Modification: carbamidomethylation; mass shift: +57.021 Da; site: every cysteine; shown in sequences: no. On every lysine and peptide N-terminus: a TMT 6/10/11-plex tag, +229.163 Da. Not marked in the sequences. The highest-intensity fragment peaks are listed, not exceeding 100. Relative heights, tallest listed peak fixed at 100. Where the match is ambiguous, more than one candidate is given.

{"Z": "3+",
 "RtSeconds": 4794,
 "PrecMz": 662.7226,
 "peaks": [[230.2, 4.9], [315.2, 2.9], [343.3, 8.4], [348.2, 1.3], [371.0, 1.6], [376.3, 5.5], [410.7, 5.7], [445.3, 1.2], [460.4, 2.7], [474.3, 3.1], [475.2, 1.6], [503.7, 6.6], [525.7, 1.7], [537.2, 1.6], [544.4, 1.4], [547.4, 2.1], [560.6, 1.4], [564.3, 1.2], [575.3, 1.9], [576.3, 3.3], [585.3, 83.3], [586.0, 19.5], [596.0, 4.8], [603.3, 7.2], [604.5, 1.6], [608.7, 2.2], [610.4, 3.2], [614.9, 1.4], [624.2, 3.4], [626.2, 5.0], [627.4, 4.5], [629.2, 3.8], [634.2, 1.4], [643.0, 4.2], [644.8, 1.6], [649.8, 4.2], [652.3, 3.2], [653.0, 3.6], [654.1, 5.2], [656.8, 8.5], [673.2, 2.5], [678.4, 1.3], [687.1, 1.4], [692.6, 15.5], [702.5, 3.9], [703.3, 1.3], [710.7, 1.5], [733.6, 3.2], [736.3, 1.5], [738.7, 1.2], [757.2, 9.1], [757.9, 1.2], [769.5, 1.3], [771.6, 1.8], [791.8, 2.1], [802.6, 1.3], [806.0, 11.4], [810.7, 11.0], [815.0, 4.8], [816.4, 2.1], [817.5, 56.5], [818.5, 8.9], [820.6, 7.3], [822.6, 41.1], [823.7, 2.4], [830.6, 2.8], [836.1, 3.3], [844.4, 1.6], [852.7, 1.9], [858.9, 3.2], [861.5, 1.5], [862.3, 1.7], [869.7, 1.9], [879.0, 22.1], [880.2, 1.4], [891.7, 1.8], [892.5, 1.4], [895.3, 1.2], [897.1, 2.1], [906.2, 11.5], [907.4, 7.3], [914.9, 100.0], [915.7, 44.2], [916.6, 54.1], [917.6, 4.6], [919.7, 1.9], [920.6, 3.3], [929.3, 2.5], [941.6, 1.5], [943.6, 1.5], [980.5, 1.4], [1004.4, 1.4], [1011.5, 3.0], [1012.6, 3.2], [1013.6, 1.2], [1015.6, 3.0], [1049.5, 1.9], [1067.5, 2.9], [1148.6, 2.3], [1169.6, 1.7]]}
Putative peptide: IMEVDYSVSKK - 99%
Formula: C81[13C]12H155N16[15N]3O25S; Theoretical neutral mass: 1985.1476 Da; Matched intensity: 39%; Bonds covered: 9 of 10; Taxon: Homo sapiens; Residues the ladder does not order: Y6-S7
Fragment annotation: 343.3 b1, 376.3 y1, 460.4 y4^2, 474.3 b2, 585.3 y6^2 or b3-H2O, 603.3 b3, 604.5 b3 13C, 643.0 y7^2, 656.8 prec-H2O^3, 692.6 y8^2, 702.5 b4, 733.6 y2, 757.2 y9^2, 806.0 b10^2, 817.5 b5, 818.5 b5 13C, 820.6 y3, 822.6 y10^2, 1067.5 b7, 1148.6 b8-H2O

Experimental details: The sample was sourced from Homo sapiens. Sample conditions: fraction: 18. The digesting enzyme was trypsin. Acquisition details: instrument Orbitrap Fusion Lumos, fragmentation CID. Fragment masses are of low resolution, good to about 0.5 m/z.